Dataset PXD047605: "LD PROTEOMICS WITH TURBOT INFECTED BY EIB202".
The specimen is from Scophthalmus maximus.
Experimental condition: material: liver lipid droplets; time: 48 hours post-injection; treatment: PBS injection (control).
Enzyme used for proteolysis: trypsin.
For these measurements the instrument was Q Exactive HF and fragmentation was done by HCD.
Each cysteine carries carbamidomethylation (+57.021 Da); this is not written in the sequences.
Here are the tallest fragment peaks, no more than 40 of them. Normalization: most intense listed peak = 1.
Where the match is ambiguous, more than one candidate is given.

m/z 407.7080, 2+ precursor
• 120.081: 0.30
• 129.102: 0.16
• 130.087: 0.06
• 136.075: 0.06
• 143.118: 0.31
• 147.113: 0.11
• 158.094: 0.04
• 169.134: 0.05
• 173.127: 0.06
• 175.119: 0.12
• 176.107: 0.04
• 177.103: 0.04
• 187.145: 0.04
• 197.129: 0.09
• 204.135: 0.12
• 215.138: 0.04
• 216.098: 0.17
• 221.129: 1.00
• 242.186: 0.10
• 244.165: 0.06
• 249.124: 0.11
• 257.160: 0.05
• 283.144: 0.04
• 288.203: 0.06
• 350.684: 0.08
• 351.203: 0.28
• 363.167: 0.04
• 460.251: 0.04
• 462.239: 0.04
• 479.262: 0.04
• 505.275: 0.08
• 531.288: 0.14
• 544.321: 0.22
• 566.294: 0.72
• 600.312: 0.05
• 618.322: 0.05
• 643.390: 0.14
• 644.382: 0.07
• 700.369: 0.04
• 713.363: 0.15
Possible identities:
#1 TFSQFGK, probability 0.99
Modified residues: none
Calculated monoisotopic mass: 813.4021 Da
Precursor mass error: -0.8 ppm
Cleavages seen: 6 of 6
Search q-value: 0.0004
Neutral mass: 813.401 Da
Peaks accounted for:
m/z 221.129: a2
m/z 566.294: y5
m/z 120.081: immonium F
m/z 351.203: y3
m/z 216.098: int SQ
m/z 129.102: y1-H2O
m/z 713.363: y6
m/z 204.135: y2
m/z 147.113: y1
m/z 249.124: b2
m/z 130.087: y1-NH3
m/z 479.262: y4
m/z 462.239: y4-NH3
m/z 363.167: int FSQ